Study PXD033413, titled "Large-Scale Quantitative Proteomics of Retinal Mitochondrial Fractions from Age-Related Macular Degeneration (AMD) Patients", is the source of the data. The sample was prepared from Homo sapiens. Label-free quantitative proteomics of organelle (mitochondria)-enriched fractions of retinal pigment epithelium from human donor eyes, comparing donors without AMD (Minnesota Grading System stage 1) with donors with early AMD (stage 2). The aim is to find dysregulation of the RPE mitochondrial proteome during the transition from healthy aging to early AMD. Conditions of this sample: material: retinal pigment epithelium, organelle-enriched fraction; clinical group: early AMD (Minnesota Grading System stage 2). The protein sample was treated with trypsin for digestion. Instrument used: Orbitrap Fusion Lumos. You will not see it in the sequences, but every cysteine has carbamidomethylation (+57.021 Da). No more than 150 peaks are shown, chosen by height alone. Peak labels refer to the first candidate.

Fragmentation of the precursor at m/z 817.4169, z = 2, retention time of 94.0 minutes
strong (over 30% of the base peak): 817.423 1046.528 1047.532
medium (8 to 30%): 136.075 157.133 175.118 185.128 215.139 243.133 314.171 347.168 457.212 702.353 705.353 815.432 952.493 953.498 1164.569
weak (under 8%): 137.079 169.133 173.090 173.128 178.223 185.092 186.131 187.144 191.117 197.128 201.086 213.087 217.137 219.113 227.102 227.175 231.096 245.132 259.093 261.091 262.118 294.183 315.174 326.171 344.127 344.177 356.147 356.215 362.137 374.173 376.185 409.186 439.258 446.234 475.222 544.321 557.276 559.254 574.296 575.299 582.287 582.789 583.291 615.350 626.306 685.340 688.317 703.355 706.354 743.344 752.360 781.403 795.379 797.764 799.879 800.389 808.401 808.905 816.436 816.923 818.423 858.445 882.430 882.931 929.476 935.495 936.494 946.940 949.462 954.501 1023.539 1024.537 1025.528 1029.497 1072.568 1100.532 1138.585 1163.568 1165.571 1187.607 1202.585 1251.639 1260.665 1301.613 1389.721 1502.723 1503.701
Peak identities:
m/z 175.118: y1
m/z 705.353: y7
m/z 949.462: y9
m/z 1046.528: y10
m/z 1260.665: y12
m/z 1389.721: y13
m/z 245.132: b2
m/z 374.173: b3
m/z 475.222: b4
m/z 929.476: b8
m/z 688.317: y7-NH3
m/z 344.177: y7-H2O 2+
m/z 1029.497: y10-NH3
m/z 1502.723: y14-H2O
m/z 1503.701: y14-NH3
m/z 752.360: y14-NH3 2+
m/z 457.212: b4-H2O
m/z 217.137: a2
m/z 808.401: parent-H2O 2+
m/z 817.423: parent 2+
m/z 344.127: MET-H2O internal
m/z 362.137: MET internal
m/z 706.354: y7 M+1
m/z 808.905: parent-H2O 2+ M+1
m/z 1047.532: y10 M+1
Matches:
1. LMETIPMIPSASTSR (almost certain)
Calculated monoisotopic mass: 1632.8215 Da | Share of listed intensity explained: 47% | Backbone bonds with an ion: 7 of 14 | From protein: Protein shisa-2 homolog (SHISA2, Q6UWI4) | Species: Homo sapiens | Precursor neutral mass: 1632.819 Da